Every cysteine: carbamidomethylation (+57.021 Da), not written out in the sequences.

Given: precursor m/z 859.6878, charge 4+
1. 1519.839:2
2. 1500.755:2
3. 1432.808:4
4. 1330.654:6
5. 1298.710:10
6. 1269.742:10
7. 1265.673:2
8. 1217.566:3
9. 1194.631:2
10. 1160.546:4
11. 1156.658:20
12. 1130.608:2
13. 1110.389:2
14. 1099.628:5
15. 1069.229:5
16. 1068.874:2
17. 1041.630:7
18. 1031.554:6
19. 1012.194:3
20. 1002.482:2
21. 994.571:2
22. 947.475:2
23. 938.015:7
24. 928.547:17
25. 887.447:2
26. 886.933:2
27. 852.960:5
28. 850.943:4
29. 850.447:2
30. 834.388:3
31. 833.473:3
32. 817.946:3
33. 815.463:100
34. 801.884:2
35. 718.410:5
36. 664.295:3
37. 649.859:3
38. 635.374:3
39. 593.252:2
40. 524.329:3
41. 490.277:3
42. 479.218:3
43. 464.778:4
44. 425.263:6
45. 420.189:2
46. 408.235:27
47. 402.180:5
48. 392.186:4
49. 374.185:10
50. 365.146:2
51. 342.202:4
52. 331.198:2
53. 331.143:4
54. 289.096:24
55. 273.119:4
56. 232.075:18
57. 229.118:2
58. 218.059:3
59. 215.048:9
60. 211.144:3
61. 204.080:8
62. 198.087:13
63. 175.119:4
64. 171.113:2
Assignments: 175.119 (y1 +R); 425.263 (y3 +HL); 524.329 (y4 +V); 331.198 (y5^2 +H); 718.410 (y6 +G); 815.463 (y7 +P); 408.235 (y7^2); 928.547 (y8 +I); 464.778 (y8^2); 1041.630 (y9 +I); 1156.658 (y10 +D); 1269.742 (y11 +I); 635.374 (y11^2); 1432.808 (y12 +Y); 1519.839 (y13 +S); 852.960 (y15^2 +AN); 938.015 (y17^2 +GI); 1099.628 (y20^2 +PLI); 1012.194 (y27^3); 232.075 (b2 +AC); 289.096 (b3 +G); 402.180 (b4 +L); 204.080 (a2); 374.185 (a4); 171.113 (internal GL); 211.144 (internal PL); 218.059 (internal CG); 229.118 (internal ID); 273.119 (internal ANS); 331.143 (internal CGL); 365.146 (internal NSY)
Best candidate: ACGLSDEDFDKPLIGIANSYIDIIPGHVHLR
Confidence: 99%
Calculated mass: 3434.7293 Da
Cleavages seen: 18 of 30
Protein match: Dihydroxy-acid dehydratase (ilvD, O67009)
Position in protein: 23-53
Observed mass: 3434.722 Da
Probable second peptide in the scan: VIELADFVGSTSQILK [z=2] - 342.202 (b3); 833.473 (y8); 1194.631 (y11); 1265.673 (y12)

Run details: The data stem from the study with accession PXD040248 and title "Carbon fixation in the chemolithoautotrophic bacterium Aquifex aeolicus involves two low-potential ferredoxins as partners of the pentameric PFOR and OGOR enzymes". Taxonomy: Aquifex aeolicus. Experimental condition: strain: VF5; material: cells; medium: SME mineral medium with thiosulfate under H2/CO2; time: late exponential phase; extract: total protein extract (5% SDS), S-Trap digestion. Cleavage enzyme: trypsin. Spectra were recorded on Q Exactive using HCD fragmentation.